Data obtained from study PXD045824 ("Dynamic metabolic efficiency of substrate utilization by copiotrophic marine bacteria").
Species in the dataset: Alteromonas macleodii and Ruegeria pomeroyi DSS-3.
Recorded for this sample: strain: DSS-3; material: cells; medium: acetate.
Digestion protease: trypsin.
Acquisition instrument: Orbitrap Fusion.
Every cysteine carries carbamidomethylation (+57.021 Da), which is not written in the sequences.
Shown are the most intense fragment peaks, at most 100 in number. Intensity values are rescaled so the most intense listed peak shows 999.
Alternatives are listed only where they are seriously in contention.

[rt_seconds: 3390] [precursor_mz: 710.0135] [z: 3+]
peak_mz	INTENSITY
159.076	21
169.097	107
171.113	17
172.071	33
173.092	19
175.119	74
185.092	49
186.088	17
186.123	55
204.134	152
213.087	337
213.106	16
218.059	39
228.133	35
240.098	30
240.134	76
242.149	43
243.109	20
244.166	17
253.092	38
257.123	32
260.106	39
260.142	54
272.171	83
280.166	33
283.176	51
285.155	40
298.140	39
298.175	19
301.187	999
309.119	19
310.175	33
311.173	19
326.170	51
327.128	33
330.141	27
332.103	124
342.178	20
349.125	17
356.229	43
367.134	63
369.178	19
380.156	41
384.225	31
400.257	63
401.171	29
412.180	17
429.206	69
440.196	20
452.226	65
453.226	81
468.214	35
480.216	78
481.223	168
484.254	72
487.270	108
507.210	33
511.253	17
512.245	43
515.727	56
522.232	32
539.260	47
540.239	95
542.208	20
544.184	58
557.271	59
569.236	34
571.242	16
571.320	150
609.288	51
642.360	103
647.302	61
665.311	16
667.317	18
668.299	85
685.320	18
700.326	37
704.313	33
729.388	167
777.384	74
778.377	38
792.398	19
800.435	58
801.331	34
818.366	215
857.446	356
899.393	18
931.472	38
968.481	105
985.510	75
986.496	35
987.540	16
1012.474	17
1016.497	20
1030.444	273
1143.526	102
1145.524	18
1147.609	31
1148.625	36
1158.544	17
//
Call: MKGAVCGNPDIQGASAGNVPGK, probability 0.99
Molecular formula: C87H146N28O30S2
Explained intensity: 66%
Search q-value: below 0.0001
Protein's organism: Ruegeria pomeroyi
Peaks accounted for:
* 204.134 = y(2)
* 301.187 = y(3)
* 400.257 = y(4)
* 571.320 = y(6)
* 642.360 = y(7)
* 729.388 = y(8)
* 800.435 = y(9)
* 857.446 = y(10)
* 985.510 = y(11)
* 260.142 = b(2)
* 487.270 = b(5)
* 647.302 = b(6)
* 704.313 = b(7)
* 818.366 = b(8)
* 1030.444 = b(10)
* 515.727 = b(10)²⁺
* 1143.526 = b(11)
* 700.326 = b(14)²⁺
* 186.123 = y(2)-H2O
* 283.176 = y(3)-H2O
* 968.481 = y(11)-NH3
* 484.254 = y(11)-H2O²⁺
* 186.088 = b(4)-NH3²⁺
* 801.331 = b(8)-NH3
* 401.171 = b(8)-NH3²⁺
* 507.210 = b(10)-NH3²⁺
* 159.076 = internal-AS
* 171.113 = internal-AV
* 172.071 = internal-GN
* 185.092 = internal-PD-CO
* 213.087 = internal-PD
* 218.059 = internal-CG
* 228.133 = internal-GAV
* 242.149 = internal-IQ
* 243.109 = internal-AGN
* 257.123 = internal-QGA
* 260.106 = internal-VC
* 311.173 = internal-NVP
* 326.170 = internal-PDI
* 327.128 = internal-NPD
* 330.141 = internal-SAGN
* 332.103 = internal-CGN
* 342.178 = internal-AGNV
* 356.229 = internal-KGAV
* 511.253 = internal-PDIQG